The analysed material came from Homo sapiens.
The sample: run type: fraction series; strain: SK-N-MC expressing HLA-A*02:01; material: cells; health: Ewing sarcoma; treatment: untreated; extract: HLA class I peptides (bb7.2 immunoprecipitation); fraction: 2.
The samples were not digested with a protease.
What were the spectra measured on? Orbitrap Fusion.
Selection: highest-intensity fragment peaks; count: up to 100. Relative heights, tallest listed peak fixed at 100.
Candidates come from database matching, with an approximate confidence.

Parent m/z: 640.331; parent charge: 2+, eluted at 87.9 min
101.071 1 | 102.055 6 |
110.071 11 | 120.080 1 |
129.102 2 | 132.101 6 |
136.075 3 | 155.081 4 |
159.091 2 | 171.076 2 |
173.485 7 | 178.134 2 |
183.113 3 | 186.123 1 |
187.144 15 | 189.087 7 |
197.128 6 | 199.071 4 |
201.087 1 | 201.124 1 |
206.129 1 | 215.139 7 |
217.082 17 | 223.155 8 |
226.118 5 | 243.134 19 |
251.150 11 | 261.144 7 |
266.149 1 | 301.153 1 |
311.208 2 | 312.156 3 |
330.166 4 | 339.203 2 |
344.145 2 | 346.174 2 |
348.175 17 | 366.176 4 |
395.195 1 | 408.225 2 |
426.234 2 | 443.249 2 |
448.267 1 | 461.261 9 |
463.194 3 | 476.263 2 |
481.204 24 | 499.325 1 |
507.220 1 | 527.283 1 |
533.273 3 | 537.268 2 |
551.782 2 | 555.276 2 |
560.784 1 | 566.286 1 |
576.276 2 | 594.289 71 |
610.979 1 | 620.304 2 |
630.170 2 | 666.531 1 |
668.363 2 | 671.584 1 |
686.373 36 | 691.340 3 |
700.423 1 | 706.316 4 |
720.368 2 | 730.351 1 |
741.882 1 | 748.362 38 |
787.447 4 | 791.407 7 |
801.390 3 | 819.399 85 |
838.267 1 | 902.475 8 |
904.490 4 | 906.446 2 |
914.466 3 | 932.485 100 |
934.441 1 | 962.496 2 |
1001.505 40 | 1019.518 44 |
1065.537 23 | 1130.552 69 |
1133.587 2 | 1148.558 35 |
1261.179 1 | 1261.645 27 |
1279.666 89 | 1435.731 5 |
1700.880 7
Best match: HLDDLPGALSEL (99%)
Mods: none | Monoisotopic mass: 1278.6456 Da | Intensity explained: 73% | Cleavages seen: 10 of 11 | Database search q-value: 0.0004 | Protein: Hemoglobin subunit alpha (HBA, P01966) | Protein's organism: Bos taurus | Residues the ladder does not order: H1-L2
Peaks accounted for: 102.055 [E immonium], 110.071 [H immonium], 132.101 [y1], 155.081 [internal-PG], 183.113 [internal-LS-H2O], 189.087 [internal-SE-CO], 199.071 [internal-SE-H2O], 201.124 [internal-LS], 217.082 [internal-SE], 223.155 [a2], 226.118 [internal-PGA], 243.134 [y2-H2O], 251.150 [b2], 261.144 [y2], 330.166 [y3-H2O], 339.203 [internal-LPGA], 344.145 [internal-LDD], 346.174 [b6++], 348.175 [y3], 366.176 [b3], 426.234 [internal-PGALS], 443.249 [y4-H2O], 461.261 [y4], 463.194 [b4-H2O], 481.204 [b4], 555.276 [internal-PGALSE], 576.276 [b5-H2O], 594.289 [b5], 668.363 [y7-H2O], 686.373 [y7], 691.340 [b6], 720.368 [a7], 730.351 [b7-H2O], 748.362 [b7], 791.407 [a8], 801.390 [b8-H2O], 819.399 [b8], 904.490 [a9], 932.485 [b9], 1001.505 [b10-H2O], 1019.518 [b10], 1130.552 [b11-H2O], 1148.558 [b11]
Likely interfering peptide: TLYDGKLGNWL, charge 2, m/z 640.34; its peaks: 215.139 [b2], 787.447 [y7], 902.475 [y8], 962.496 [b9], 1065.537 [y9]